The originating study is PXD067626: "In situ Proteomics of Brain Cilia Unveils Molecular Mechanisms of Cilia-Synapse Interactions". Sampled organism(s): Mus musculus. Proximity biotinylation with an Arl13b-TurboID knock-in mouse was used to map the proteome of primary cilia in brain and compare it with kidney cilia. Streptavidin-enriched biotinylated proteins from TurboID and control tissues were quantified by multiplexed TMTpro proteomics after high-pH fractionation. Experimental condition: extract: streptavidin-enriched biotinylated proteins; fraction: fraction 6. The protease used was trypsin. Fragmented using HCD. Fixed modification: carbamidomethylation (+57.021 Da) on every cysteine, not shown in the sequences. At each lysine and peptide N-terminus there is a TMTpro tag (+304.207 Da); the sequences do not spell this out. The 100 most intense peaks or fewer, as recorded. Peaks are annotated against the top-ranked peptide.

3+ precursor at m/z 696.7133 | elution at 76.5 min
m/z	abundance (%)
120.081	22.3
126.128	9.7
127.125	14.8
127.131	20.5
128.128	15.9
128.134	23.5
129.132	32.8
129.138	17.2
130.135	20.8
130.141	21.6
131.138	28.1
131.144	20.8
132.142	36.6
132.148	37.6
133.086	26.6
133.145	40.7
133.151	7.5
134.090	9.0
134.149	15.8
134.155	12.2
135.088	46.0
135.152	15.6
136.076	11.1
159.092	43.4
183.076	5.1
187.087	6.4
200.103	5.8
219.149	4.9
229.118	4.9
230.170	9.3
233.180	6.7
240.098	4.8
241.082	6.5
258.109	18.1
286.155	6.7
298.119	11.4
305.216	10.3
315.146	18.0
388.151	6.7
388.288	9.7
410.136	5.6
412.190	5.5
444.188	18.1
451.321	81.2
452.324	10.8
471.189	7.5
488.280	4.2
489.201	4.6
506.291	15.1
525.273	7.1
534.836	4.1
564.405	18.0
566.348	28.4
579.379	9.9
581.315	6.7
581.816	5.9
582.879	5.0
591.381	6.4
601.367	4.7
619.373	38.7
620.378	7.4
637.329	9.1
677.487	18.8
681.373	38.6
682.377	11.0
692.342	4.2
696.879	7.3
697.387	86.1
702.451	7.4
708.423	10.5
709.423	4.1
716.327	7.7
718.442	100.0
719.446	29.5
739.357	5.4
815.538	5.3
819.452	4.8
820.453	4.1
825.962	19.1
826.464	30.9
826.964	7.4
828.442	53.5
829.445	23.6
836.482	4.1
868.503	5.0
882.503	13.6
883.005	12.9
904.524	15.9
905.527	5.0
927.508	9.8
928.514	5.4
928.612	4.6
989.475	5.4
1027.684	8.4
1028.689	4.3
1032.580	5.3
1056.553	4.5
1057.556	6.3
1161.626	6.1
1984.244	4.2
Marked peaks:
ion	m/z
y1+	451.32
y2+	566.35
y3+	681.37
y4+	828.44
y5+	927.51
y6+	1056.55
b2+	506.29
b3+	619.37
b4+	718.44
b5+	904.52
b6+	1032.58
b7+	1161.63
b2-H2O+	488.28
b3-H2O+	601.37
a3+	591.38
internal-EV	229.12
internal-QE-H2O	240.10
internal-QE	258.11
internal-VW	286.16
internal-WQ	315.15
internal-WQE	444.19
imm F	120.08
imm W	159.09
cleaved tag	305.22
tag reporter	126.13
tag reporter	127.13
tag reporter	127.13
tag reporter	128.13
tag reporter	128.13
tag reporter	129.13
tag reporter	129.14
tag reporter	130.14
tag reporter	130.14
tag reporter	131.14
tag reporter	131.14
tag reporter	132.14
tag reporter	132.15
tag reporter	133.15
tag reporter	133.15
tag reporter	134.15
tag reporter	134.16
tag reporter	135.15
y1+ isotope	452.32
b3+ isotope	620.38
y3+ isotope	682.38
b4+ isotope	719.45
y4+ isotope	829.45
b5+ isotope	905.53
y5+ isotope	928.51
First choice: NSIVWQEVFDDK (0.99)
Precursor error: -0.2 ppm; Bond coverage: 10 of 11; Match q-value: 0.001; Organism: Mus musculus; Neutral mass: 2087.118 Da; Stretches of unproven order: N1-S2
Likely co-fragmented peptide: GLGAVILVHAENGDLIAQEQK (4+, m/z 696.65): y2+ 579.38, b5+ 702.45, y3+ 708.42, y4+ 836.48, b7+ 928.61, b8+ 1027.68